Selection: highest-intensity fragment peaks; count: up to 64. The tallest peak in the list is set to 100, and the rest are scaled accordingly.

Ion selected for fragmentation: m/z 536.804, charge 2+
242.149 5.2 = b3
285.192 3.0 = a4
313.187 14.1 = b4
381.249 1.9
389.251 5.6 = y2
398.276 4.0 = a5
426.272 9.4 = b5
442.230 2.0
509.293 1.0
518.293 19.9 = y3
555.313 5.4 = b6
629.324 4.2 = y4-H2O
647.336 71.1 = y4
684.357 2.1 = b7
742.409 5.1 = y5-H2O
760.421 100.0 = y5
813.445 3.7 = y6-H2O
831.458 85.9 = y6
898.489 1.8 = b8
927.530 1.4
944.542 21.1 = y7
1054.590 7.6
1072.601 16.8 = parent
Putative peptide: GALALEEK[hydroxyisobutyryl]R [0.90]
PTMs: hydroxyisobutyrylation on K8; Formula: C46H81N13O16; Share of listed intensity explained: 96%; Bonds covered: 7 of 8; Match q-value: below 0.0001; Protein: Myosin-9 (Myh9, Q8VDD5); Location: 1717-1725; Protein's organism: Mus musculus

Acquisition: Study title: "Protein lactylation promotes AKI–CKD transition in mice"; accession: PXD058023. The sample comes from Mus musculus. Digestion was done with trypsin. Instrument of acquisition: timsTOF Pro. Where isotope peaks gave a fragment's charge, it was converted to its singly charged m/z.